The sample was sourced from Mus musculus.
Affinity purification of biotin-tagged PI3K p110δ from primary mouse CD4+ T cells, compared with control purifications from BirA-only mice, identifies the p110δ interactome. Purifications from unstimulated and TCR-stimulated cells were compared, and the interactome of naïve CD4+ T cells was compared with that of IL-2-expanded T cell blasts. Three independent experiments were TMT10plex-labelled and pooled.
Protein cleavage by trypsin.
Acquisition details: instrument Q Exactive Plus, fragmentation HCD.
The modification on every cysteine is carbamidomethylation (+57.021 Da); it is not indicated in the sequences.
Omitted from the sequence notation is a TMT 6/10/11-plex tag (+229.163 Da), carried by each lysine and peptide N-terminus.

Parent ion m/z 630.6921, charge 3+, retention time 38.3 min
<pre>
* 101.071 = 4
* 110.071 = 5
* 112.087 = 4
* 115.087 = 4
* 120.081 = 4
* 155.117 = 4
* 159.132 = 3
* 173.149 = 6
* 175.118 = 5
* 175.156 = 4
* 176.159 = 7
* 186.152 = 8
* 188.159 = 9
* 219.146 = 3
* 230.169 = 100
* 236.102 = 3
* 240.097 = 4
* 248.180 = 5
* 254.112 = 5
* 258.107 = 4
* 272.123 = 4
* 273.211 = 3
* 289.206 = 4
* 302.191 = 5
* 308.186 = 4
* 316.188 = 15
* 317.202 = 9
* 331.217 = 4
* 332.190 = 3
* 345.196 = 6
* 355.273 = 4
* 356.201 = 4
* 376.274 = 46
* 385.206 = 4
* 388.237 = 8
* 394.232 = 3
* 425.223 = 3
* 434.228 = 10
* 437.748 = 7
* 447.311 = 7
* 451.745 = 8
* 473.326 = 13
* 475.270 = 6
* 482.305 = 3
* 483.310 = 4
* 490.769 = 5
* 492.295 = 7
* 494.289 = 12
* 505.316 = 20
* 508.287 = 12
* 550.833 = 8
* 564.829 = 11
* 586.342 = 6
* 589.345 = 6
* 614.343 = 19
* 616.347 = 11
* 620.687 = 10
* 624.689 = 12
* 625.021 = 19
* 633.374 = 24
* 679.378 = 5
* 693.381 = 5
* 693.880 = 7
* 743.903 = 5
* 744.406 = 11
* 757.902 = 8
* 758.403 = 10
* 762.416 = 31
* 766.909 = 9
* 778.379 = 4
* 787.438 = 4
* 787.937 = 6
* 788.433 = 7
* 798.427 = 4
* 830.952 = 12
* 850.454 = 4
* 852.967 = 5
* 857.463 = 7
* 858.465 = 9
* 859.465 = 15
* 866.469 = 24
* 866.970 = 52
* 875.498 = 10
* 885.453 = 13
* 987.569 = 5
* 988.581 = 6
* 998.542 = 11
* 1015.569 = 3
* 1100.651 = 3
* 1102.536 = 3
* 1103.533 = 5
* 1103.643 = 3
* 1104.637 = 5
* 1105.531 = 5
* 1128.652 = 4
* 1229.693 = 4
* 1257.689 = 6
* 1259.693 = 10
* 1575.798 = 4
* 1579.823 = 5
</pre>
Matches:
1. SASRPSSLIEQEK 99%
Elemental formula: C75[13C]8H142N20[15N]2O27; Precursor mass error: -4.2 ppm; Cleavages seen: 10 of 12; Species: Mus musculus; Order taken from the database: P5-S7
Peaks accounted for:
230.169,cleaved tag
376.274,y1
762.416,y4
633.374,y3
505.316,y2
614.343,b4-NH3
625.021,precursor-NH3^3
316.188,b4^2
885.453,b7-NH3
624.689,precursor-H2O^3
508.287,b8^2
616.347,y3-NH3
998.542,b8-NH3
564.829,b9^2
744.406,y4-H2O
875.498,y5
758.403,b12^2 13C
1259.693,y9
858.465,y5-NH3
317.202,b1
451.745,b7^2
757.902,b12^2
388.237,b2
693.880,b11^2 13C
788.433,y12^2 13C2
475.270,b3
988.581,y6
787.937,y12^2 13C
1257.689,b10
987.569,a8
693.381,b11^2
254.112,internal PSS-H2O
101.071,immonium Q
356.201,b5-NH3^2
308.186,y3-H2O^2
272.123,internal PSS
787.438,y12^2
289.206,a1
798.427,b6-NH3
112.087,immonium R-NH3
1229.693,a10
240.097,internal EQ-H2O
1128.652,b9
258.107,internal EQ
385.206,internal PSSL
1015.569,b8
1100.651,a9